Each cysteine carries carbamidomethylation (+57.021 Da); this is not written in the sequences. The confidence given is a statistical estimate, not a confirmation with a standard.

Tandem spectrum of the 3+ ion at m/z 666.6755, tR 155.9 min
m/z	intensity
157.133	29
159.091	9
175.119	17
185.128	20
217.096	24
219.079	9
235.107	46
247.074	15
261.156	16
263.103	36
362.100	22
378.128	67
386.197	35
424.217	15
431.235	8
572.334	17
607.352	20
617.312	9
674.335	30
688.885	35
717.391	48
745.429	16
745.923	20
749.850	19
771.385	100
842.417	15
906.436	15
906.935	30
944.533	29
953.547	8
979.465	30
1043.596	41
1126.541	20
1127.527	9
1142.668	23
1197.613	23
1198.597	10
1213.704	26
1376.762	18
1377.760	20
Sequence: FDDMLYAVVARPPVYGGK - 0.99
Formula: C93H140N22O25S; Calculated monoisotopic mass: 1997.0081 Da; Error: -1.7 ppm; Share of listed intensity explained: 50%; Bond coverage: 11 of 17; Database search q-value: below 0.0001; Order taken from the database: F1-D2, A10-R11, P12-V14, G16-K18
Fragment matches:
157.133	29	unassigned
159.091	9	unassigned
175.119	17	unassigned
185.128	20	unassigned
217.096	24	unassigned
219.079	9	int. DM-CO
235.107	46	a2
247.074	15	int. DM
261.156	16	y3
263.103	36	b2
362.100	22	int. DDM
378.128	67	b3
386.197	35	unassigned
424.217	15	y4
431.235	8	unassigned
572.334	17	unassigned
607.352	20	y12++
617.312	9	unassigned
674.335	30	unassigned
688.885	35	y13++
717.391	48	y7
745.429	16	y14++
745.923	20	unassigned
749.850	19	unassigned
771.385	100	unassigned
842.417	15	unassigned
906.436	15	unassigned
906.935	30	unassigned
944.533	29	y9
953.547	8	unassigned
979.465	30	unassigned
1043.596	41	y10
1126.541	20	unassigned
1127.527	9	unassigned
1142.668	23	y11
1197.613	23	unassigned
1198.597	10	unassigned
1213.704	26	y12
1376.762	18	y13
1377.760	20	y13 M+1

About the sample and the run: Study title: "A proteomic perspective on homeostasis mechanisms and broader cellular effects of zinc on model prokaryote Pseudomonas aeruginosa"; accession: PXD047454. Origin (species): Pseudomonas aeruginosa PAO1. Experimental condition: material: cells; medium: M9 minimal medium; time: 16 h (mid-log phase). Proteins were cut into peptides with trypsin. Measured on Q Exactive.